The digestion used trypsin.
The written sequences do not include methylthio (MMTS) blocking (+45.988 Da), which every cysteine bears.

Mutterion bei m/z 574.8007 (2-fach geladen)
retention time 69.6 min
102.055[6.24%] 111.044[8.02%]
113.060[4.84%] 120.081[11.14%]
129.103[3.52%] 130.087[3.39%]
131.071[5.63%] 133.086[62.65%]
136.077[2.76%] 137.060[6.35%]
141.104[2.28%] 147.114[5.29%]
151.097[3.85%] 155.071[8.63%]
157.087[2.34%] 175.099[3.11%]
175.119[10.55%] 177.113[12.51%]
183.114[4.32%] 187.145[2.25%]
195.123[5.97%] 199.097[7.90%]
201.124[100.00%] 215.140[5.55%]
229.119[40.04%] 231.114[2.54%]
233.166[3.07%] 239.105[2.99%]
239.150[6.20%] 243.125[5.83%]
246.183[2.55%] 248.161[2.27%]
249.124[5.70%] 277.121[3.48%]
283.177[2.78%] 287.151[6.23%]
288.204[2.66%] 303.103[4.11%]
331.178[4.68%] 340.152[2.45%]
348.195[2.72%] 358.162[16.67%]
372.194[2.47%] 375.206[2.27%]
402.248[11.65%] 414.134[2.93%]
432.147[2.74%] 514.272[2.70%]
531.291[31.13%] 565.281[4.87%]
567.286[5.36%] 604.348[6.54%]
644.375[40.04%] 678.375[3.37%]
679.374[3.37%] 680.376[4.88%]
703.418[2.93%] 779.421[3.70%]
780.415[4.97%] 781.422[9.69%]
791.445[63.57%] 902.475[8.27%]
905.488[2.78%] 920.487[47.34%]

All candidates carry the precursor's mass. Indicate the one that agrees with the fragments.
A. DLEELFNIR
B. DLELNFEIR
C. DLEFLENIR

Choose C, DLEFLENIR.

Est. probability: 0.99
Assigned peaks: 102.055 (E immonium), 120.081 (F immonium), 175.119 (y1), 201.124 (a2), 229.119 (b2), 249.124 (int EF-CO), 277.121 (int EF), 288.204 (y2), 340.152 (b3-H2O), 358.162 (b3), 402.248 (y3), 531.291 (y4), 644.375 (y5), 791.445 (y6), 902.475 (y7-H2O), 920.487 (y7)